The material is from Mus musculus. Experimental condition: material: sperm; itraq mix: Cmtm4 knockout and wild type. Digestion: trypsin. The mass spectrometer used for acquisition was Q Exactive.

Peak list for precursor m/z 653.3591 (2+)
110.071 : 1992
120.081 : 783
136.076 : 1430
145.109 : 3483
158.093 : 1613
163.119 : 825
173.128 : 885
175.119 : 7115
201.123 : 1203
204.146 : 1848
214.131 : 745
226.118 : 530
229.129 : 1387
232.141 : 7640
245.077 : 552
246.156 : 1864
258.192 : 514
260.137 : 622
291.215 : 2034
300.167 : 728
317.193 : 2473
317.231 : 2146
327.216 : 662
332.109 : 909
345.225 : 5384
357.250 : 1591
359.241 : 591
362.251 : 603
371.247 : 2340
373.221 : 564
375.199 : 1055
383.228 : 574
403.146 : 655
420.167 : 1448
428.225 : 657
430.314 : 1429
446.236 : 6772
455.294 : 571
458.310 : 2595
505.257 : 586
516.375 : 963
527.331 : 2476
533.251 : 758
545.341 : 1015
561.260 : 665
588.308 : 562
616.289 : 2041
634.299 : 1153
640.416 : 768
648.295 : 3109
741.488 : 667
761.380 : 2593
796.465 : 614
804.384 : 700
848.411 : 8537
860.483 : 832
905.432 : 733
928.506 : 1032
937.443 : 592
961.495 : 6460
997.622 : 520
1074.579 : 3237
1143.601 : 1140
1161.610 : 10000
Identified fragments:
175.119	y1 +R
246.156	y2 +A
317.193	y3 +A
446.236	y4 +E
561.260	y5 +D
648.295	y6 +S
761.380	y7 +I
848.411	y8 +S
961.495	y9 +L
1074.579	y10 +I
232.141	b1 +(itraq4)-S
345.225	b2 +I
458.310	b3 +L
545.341	b4 +S
860.483	b7 +ISD
158.093	y1-NH3
229.129	y2-NH3
300.167	y3-NH3
428.225	y4-H2O
327.216	b2-H2O
527.331	b4-H2O
640.416	b5-H2O
204.146	a1
317.231	a2
430.314	a3
173.128	internal LS-CO
201.123	internal LS
245.077	internal DE
332.109	internal SDE
403.146	internal SDEA
145.109	cleaved tag
Proposed peptides: {"(itraq4)-SILSISDEAAR": "99%"}
Molecular formula: C52[13C]3H96N15[15N]O20
Monoisotopic mass: 1304.7058 Da
Precursor mass error: -1.6 ppm
Matched intensity: 67%
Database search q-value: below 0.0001
Observed mass: 1304.704 Da